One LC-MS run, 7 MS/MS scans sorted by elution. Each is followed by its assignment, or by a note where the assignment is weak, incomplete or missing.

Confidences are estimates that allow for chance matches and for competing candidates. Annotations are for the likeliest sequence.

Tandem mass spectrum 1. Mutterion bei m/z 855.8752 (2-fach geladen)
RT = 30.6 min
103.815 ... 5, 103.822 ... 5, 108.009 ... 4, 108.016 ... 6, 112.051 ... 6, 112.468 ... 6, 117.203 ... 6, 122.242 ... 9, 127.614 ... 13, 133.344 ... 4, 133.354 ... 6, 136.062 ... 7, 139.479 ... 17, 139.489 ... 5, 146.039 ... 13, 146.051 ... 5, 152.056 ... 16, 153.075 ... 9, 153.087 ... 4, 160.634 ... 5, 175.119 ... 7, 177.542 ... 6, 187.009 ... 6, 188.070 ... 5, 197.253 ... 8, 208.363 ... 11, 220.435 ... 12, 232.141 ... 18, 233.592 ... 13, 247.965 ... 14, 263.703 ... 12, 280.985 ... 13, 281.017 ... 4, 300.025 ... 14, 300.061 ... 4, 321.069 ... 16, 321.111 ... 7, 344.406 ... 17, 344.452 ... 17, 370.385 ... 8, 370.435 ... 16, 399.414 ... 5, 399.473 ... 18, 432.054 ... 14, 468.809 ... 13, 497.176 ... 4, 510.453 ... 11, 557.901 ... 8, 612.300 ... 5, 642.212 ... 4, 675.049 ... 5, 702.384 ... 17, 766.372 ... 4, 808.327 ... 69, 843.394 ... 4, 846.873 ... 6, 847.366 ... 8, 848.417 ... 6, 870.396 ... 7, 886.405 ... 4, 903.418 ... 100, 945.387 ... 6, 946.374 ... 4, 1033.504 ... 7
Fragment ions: none made
Rank 1: unidentified

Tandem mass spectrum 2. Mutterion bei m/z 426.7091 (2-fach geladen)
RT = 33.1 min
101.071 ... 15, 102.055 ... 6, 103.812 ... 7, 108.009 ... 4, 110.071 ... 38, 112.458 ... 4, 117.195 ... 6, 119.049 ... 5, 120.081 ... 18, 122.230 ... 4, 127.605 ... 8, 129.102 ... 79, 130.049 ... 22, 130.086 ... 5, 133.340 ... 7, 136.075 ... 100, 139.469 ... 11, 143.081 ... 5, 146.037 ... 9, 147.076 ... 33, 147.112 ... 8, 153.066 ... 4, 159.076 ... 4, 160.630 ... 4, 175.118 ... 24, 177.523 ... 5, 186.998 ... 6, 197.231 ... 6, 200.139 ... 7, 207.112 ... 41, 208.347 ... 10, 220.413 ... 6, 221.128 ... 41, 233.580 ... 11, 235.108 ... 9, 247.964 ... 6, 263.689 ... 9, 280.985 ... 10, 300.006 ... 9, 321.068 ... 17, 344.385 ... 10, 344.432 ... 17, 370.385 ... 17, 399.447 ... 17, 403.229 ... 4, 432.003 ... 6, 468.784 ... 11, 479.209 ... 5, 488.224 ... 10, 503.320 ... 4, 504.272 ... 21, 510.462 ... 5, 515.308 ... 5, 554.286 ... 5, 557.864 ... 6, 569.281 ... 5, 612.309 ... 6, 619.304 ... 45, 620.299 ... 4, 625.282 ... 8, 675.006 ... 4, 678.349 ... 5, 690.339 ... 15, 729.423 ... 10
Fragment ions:
mz,ion
147.076,y1 +Q
488.224,y4 +FGH
625.282,y5 +H
569.281,b6
130.049,y1-NH3
101.071,a2
200.139,a3
110.071,imm H
120.081,imm F
Rank 1: AGVHFGHQ (weak, 55%); or another sequence or form (weak, 45%)

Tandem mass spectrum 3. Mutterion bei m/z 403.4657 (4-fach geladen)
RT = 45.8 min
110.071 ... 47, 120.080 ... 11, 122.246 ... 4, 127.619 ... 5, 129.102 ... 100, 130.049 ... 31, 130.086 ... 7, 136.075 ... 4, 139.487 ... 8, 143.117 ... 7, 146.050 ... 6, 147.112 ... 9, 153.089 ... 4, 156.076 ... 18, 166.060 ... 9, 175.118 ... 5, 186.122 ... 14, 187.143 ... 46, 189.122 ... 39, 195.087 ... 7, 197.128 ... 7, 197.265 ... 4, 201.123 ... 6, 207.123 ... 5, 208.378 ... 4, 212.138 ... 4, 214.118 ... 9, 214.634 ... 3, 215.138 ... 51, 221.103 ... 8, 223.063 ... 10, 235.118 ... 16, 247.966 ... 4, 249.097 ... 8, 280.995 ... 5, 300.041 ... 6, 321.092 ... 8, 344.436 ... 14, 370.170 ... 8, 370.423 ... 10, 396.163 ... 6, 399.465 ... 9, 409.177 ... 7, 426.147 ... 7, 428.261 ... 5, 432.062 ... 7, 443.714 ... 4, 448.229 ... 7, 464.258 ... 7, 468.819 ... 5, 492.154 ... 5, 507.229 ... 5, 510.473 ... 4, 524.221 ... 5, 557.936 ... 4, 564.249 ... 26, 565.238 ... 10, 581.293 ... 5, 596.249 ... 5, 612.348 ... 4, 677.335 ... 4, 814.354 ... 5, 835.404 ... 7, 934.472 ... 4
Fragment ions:
mz,ion
156.076,y1 +H
370.170,y3 +VD
507.229,y4 +H
564.249,y5 +G
677.335,y6 +I
835.404,y8 +GT
934.472,y9 +V
464.258,b4
212.138,b2-H2O
110.071,imm H
Rank 1: TKPHVNVGTIGHVDH (very strong, 98%)

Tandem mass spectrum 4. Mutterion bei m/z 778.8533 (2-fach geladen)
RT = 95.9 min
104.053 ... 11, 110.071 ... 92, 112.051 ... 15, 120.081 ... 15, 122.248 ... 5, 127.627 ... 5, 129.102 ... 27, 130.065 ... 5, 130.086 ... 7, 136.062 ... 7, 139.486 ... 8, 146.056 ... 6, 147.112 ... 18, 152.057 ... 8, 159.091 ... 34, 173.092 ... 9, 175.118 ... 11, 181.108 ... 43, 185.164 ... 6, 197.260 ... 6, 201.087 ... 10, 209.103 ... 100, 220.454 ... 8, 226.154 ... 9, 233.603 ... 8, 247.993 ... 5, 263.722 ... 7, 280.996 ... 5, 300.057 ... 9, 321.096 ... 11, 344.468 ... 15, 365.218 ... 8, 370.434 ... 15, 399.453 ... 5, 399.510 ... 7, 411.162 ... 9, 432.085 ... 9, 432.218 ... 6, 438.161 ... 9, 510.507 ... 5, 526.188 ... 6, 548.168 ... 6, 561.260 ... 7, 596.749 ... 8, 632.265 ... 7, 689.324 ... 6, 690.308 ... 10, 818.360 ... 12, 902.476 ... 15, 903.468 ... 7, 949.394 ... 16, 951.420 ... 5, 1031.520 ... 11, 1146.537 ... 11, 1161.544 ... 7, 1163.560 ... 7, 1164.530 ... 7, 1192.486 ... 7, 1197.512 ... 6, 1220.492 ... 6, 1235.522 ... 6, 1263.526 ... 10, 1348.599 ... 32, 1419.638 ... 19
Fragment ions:
mz,ion
147.112,y1 +K
365.218,y3 +AF
1031.520,y9
1146.537,y10 +D
1348.599,y12 +SD
1419.638,y13 +A
209.103,b2 +HA
411.162,b4 +SD
526.188,b5 +D
1192.486,b11
596.749,b11(2+)
1263.526,b12 +A
632.265,b12(2+)
129.102,y1-H2O
130.086,y1-NH3
181.108,a2
1235.522,a12
110.071,imm H
120.081,imm F
Rank 1: HASDDEPFSALAFK with a sodium ion in place of a proton (+21.982 Da) (unlocalised) (strong, 90%)

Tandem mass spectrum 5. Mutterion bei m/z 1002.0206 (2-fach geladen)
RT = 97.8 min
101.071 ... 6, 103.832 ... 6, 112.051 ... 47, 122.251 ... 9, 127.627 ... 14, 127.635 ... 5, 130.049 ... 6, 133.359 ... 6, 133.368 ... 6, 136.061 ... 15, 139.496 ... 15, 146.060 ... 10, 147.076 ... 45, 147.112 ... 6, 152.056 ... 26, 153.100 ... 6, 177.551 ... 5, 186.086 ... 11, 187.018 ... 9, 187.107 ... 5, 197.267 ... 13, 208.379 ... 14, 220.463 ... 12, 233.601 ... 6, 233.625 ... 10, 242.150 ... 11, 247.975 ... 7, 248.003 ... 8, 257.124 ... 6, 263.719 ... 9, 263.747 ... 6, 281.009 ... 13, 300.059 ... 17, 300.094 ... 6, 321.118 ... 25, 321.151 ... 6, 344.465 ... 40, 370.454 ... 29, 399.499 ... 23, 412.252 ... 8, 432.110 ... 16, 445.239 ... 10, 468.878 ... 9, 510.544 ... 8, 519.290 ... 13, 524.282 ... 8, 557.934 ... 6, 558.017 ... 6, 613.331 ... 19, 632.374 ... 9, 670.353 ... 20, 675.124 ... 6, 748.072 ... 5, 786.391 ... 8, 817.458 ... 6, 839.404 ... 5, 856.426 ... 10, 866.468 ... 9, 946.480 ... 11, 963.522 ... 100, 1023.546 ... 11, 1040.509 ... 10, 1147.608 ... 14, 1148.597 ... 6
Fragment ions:
mz,ion
147.076,y1 +Q
445.239,y4 +LGQ
613.331,y6 +PA
670.353,y7 +G
866.468,y9 +PV
963.522,y10 +P
1147.608,y12 +PS
242.150,b2 +LQ
412.252,b4 +VA
856.426,b9
1040.509,b11 +PS
130.049,y1-NH3
257.124,y2-H2O
839.404,b9-NH3
519.290,int PPVGPA
101.071,imm Q
Rank 1: LQVAAGMANPSPPVGPALGQQ (strong, 90%)

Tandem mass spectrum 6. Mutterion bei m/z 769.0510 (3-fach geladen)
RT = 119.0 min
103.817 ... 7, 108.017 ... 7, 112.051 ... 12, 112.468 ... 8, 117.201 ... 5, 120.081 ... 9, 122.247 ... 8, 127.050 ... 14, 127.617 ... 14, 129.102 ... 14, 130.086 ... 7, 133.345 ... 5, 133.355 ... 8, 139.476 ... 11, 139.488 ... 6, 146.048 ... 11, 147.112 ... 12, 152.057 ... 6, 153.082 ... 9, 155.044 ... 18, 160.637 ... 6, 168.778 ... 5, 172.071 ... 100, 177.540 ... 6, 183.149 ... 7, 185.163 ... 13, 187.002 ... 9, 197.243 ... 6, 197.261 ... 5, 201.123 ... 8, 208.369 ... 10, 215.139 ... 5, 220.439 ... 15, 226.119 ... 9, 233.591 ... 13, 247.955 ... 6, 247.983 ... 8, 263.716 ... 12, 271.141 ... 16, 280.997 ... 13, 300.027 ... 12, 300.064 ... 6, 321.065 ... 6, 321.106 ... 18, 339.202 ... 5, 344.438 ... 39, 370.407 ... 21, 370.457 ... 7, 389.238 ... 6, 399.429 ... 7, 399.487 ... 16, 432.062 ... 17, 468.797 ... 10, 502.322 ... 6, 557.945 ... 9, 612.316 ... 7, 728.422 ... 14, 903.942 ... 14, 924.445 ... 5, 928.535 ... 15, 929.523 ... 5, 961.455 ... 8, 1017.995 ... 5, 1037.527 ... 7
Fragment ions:
mz,ion
147.112,y1 +K
389.238,y3 +LE
502.322,y4 +L
728.422,y6 +PE
928.535,y8 +SL
903.942,y16(2+)
961.455,y17(2+) +D
1017.995,y18(2+) +I
172.071,b2 +GN
271.141,b3 +V
129.102,y1-H2O
130.086,y1-NH3
155.044,b2-NH3
Rank 1: GNVIDPLDMVDGISLPELLEK and a potassium ion in place of a proton (+37.956 Da), position not fixed by the fragments (weak, 40%); or another sequence or form (weak, 60%)

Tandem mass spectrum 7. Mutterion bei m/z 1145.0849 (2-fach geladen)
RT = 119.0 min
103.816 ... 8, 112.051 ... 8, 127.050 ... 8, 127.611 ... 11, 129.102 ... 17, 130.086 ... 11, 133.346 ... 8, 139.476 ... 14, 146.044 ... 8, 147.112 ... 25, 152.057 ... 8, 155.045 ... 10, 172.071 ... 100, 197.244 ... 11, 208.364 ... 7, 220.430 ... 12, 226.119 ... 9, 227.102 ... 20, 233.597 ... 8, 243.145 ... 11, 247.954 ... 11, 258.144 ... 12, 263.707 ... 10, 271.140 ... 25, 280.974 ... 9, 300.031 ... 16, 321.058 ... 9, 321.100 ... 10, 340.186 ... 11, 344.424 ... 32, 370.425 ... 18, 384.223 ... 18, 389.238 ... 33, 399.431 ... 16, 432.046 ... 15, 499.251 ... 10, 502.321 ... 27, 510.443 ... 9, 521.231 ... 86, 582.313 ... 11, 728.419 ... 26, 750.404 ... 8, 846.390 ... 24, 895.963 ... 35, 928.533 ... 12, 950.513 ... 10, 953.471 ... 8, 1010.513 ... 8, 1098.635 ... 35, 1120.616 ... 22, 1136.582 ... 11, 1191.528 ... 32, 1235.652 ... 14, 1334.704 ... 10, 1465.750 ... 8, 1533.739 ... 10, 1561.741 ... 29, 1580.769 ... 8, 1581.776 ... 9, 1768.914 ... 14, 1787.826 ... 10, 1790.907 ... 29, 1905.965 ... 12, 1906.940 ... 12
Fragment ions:
mz,ion
147.112,y1 +K
389.238,y3 +LE
502.321,y4 +L
728.419,y6 +PE
928.533,y8 +SL
1098.635,y10 +GI
1235.652,y11 +D(na)
1334.704,y12 +V
1465.750,y13 +M
1580.769,y14 +D
1790.907,y16 +PL
895.963,y16(2+)
1905.965,y17 +D
953.471,y17(2+)
172.071,b2 +GN
271.140,b3 +V
384.223,b4 +I
499.251,b5 +D
1191.528,b11
1561.741,b15
1787.826,b17 +PE
129.102,y1-H2O
130.086,y1-NH3
258.144,y2-H2O
155.045,b2-NH3
243.145,a3
1136.582,parent-NH3(2+)
227.102,int PE
340.186,int LPE
582.313,int PELLE
1581.776,y14 13C
Rank 1: GNVIDPLDMVDGISLPELLEK, carrying a sodium ion in place of a proton (+21.982 Da) at an undetermined site (strong, 90%)

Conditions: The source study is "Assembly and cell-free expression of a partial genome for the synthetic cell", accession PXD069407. The sample: material: cell-free expression reaction (PURE system); time: 16 h at 37 °C; extract: tryptic digest. The digestion used trypsin. The data come from Q Exactive.